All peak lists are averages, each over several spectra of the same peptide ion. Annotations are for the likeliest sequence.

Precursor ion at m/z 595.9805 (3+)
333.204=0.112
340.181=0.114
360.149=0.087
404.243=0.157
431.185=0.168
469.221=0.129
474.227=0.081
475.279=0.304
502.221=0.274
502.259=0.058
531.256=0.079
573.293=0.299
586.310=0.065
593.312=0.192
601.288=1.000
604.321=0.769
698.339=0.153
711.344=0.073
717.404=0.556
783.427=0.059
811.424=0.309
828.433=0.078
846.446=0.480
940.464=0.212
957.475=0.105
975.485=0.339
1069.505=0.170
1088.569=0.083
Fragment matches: 601.29 b6, 604.32 y6, 717.40 y7, 846.45 y8, 975.49 y9, 811.42 b8, 475.28 y5, 573.29 a6, 502.22 b5, 940.46 b9, 593.31 y11²⁺, 1069.51 b10, 431.19 b4, 404.24 y4, 698.34 b7, 469.22 PLEE internal, 340.18 PLE internal, 333.20 y3, 957.48 y9-H2O, 360.15 PDF internal, 1088.57 y10, 474.23 a5, 828.43 y8-H2O, 711.34 PLEELE internal, 586.31 y6-H2O, 783.43 a8
Ranked matches:
1) APDFAVPLEELEAAVSK | 99%
Modified residues: none
Matched intensity: 98%
Bond coverage: 11 of 16
Order not shown by the fragments: A1-F4, V15-K17

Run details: The sample was obtained from Zea mays. Fragmentation | CID.